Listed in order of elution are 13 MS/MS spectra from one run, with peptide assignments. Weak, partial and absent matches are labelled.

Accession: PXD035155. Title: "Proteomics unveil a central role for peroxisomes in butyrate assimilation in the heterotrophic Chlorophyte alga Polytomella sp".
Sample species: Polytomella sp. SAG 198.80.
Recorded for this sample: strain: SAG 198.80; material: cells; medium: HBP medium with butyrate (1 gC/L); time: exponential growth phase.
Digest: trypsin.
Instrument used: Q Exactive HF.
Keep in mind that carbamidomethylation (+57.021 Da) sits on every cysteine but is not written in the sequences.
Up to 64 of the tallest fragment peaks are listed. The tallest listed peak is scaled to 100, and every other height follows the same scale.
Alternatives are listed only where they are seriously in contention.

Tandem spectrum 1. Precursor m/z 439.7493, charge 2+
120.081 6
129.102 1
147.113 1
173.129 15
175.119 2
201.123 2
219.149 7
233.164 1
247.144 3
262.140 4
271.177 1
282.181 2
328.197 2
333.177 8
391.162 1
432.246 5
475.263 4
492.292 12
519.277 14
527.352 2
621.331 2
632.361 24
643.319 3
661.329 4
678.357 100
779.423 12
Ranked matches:
1. VFLSVADK (probable)
Annotated peaks: 120.081 F immonium; 129.102 y1-H2O; 147.113 y1; 219.149 a2; 247.144 b2; 262.140 y2; 333.177 y3; 432.246 y4; 519.277 y5; 632.361 y6; 779.423 y7

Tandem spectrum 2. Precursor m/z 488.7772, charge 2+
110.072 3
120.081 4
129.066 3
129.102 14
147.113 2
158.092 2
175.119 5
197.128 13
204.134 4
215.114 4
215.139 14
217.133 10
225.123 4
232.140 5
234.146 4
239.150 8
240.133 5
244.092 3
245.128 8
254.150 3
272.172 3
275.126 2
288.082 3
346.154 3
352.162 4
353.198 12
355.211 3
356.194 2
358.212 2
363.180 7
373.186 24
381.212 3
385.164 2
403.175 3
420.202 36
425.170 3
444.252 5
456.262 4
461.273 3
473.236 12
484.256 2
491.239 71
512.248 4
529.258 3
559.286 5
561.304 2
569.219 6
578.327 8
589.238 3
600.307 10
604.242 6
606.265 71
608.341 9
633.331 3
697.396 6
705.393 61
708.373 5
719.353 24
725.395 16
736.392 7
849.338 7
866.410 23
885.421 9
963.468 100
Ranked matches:
1. ASIPFQVSK (probable)
Annotated peaks: 120.081 F immonium; 129.102 y1-H2O; 147.113 y1; 234.146 y2; 254.150 b3-H2O; 353.198 y6^2; 444.252 y4-NH3; 461.273 y4; 608.341 y5; 705.393 y6; 725.395 b7-H2O
Another precursor seems to contribute: EIQKPFLDAGMGR/3 at m/z 487.92, with 175.119 y1; 232.140 y2; 363.180 y3; 420.202 y4; 491.239 y5; 606.265 y6; 719.353 y7; 963.468 y9

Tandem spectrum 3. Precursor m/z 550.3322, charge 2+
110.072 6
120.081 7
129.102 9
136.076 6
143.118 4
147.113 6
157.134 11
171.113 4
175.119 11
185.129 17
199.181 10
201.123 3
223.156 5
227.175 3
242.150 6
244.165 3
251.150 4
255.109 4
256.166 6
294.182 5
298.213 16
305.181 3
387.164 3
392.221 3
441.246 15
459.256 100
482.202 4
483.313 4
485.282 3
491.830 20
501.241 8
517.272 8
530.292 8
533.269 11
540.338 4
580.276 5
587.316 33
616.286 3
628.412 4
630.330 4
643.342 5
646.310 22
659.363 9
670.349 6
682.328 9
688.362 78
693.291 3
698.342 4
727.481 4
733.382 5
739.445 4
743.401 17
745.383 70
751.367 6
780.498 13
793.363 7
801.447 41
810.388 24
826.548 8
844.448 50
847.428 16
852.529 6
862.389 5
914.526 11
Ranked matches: none found

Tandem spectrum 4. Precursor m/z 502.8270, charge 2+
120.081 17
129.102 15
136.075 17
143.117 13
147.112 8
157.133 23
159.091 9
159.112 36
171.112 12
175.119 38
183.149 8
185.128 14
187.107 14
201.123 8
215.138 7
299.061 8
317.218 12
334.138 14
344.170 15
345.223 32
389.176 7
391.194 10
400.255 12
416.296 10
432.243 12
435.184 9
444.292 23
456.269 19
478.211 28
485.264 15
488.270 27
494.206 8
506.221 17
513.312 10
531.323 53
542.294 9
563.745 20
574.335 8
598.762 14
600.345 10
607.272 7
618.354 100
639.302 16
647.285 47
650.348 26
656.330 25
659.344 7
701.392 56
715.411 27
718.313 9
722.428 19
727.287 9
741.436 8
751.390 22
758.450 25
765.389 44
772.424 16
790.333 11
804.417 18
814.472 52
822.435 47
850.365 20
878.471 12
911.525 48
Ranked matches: unknown

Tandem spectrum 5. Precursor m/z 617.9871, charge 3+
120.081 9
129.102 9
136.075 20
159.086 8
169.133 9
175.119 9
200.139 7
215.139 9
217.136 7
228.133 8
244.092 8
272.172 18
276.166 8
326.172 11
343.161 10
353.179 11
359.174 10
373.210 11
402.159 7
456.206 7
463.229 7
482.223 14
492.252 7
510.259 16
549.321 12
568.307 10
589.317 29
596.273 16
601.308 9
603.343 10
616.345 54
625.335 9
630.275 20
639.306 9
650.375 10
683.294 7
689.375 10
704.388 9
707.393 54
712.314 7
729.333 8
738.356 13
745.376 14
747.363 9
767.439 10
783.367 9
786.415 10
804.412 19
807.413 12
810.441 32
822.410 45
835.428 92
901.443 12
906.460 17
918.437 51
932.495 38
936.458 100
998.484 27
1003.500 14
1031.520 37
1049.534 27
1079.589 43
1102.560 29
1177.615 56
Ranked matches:
1. ELQELIQYPVEHPEK (probable)
Annotated peaks: 129.102 y1-H2O; 136.075 Y immonium; 215.139 a2; 353.179 b3-H2O; 373.210 y3; 482.223 b4-H2O; 492.252 y4-H2O; 510.259 y4; 639.306 y5; 835.428 y7; 998.484 y8

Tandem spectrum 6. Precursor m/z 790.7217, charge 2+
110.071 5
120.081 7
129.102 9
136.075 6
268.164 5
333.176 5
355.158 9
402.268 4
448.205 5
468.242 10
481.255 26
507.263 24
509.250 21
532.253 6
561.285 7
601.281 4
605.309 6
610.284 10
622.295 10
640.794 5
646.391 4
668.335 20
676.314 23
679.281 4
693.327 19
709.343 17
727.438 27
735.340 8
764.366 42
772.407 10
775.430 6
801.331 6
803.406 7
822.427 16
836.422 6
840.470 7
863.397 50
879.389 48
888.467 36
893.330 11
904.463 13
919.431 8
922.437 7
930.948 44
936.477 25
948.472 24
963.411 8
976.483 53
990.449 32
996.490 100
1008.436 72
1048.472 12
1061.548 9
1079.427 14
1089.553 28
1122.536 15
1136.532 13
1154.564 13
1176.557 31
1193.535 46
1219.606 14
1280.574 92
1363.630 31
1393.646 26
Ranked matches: unknown

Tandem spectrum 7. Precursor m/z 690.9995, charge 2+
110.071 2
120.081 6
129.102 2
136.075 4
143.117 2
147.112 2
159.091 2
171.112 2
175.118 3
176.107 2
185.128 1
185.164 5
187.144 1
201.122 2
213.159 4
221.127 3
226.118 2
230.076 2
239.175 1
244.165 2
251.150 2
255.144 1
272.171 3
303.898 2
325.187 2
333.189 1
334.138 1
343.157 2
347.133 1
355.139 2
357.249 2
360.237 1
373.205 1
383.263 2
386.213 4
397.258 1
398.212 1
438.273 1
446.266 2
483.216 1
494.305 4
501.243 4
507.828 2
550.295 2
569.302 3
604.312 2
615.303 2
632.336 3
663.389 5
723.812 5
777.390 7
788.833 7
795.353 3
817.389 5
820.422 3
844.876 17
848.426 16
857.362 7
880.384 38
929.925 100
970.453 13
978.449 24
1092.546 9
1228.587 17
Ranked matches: not identified

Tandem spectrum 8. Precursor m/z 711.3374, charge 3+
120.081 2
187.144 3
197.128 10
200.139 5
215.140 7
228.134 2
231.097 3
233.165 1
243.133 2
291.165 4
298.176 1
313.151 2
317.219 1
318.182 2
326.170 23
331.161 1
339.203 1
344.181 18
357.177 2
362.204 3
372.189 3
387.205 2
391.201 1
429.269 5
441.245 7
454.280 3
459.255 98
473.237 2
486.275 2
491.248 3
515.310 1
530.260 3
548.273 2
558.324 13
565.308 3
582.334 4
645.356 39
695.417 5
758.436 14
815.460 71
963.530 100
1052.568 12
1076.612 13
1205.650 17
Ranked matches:
1. NLEAMESSSMDELIQHGLK (probable)
Annotated peaks: 200.139 a2; 228.134 b2; 317.219 y3; 357.177 b3; 454.280 y4; 565.308 y5-NH3; 582.334 y5; 695.417 y6; 1052.568 y9

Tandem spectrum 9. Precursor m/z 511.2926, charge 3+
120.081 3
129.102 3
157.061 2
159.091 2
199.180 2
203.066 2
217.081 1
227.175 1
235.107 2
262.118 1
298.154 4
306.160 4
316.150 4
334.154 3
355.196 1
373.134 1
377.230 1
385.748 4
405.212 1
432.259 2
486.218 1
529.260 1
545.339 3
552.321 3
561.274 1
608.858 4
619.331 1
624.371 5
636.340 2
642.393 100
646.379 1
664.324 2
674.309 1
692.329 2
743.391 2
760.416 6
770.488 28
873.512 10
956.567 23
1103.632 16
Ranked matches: unassigned

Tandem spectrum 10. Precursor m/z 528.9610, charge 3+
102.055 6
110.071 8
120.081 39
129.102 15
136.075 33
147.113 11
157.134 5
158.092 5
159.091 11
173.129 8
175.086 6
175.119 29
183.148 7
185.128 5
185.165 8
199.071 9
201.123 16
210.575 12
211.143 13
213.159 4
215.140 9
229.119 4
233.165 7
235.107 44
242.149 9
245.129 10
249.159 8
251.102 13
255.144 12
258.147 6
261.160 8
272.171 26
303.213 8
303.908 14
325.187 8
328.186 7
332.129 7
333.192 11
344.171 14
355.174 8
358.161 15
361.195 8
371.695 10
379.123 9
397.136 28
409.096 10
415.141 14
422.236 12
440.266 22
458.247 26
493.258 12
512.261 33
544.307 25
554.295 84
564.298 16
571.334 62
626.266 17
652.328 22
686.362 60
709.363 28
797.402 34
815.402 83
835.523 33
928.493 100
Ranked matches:
1. TKVNTLLEDIWPR (confident)
Annotated peaks: 102.055 E immonium; 158.092 y1-NH3; 159.091 W immonium; 175.119 y1; 255.144 y2-NH3; 272.171 y2; 358.161 int(LED); 458.247 y3; 544.307 b5; 571.334 y4; 686.362 y5; 815.402 y6; 928.493 y7

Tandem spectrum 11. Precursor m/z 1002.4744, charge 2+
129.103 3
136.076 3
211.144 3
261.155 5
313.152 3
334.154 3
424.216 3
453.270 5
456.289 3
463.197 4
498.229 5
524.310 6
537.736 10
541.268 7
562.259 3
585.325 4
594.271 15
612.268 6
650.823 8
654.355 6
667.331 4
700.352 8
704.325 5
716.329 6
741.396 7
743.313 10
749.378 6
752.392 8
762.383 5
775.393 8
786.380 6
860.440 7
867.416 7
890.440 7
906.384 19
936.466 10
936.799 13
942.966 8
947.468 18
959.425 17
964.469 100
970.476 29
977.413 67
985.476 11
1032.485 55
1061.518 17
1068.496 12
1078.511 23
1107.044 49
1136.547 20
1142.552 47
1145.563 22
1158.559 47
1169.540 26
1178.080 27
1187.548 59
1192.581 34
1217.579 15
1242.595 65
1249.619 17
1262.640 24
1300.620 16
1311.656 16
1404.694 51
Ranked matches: none found

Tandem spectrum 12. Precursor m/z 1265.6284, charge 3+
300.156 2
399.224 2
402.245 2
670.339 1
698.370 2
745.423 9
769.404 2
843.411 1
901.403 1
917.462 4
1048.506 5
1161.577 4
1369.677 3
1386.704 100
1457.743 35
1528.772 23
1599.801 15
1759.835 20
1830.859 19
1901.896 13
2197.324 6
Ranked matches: unknown

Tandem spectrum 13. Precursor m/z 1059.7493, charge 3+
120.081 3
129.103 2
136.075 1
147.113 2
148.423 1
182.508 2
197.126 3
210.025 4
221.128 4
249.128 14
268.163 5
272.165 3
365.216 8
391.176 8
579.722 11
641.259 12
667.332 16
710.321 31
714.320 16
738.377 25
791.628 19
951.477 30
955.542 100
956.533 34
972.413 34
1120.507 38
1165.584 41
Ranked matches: none found